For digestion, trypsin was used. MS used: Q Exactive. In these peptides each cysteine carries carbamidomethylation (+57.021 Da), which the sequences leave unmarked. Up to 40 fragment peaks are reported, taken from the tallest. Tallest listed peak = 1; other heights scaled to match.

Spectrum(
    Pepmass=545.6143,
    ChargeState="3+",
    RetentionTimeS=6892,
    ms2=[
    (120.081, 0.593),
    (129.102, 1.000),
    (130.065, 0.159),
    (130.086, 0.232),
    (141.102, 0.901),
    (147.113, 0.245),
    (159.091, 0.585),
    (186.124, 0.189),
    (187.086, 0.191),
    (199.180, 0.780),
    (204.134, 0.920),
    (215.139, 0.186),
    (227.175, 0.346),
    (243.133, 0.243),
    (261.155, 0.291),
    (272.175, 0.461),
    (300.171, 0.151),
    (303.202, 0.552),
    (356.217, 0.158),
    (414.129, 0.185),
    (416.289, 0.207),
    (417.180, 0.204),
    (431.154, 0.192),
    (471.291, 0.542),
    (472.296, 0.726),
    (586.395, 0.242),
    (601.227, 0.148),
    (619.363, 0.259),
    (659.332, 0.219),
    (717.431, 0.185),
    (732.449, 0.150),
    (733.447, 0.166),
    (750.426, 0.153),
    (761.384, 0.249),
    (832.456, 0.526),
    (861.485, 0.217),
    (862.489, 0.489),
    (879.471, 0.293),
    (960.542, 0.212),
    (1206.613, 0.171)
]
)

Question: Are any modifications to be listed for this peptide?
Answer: No, none.

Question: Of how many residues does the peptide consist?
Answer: 14 amino acid residues.

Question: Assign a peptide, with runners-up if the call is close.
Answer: IWEDMKDMGLLVGK
Match confidence: 99%
Close rivals: none in contention

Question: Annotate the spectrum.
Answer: 129.102 (y1-H2O), 204.134 (y2), 159.091 (imm. W), 303.202 (y3), 832.456 (y8), 272.175 (a2), 761.384 (y13 2+), 147.113 (y1), 586.395 (y6), 130.086 (y1-NH3), 659.332 (y12-H2O 2+), 960.542 (y9), 416.289 (y4), 417.180 (int(DMGL)), 431.154 (int(WED)), 186.124 (y2-H2O), 717.431 (y7), 1206.613 (y11), 300.171 (b2)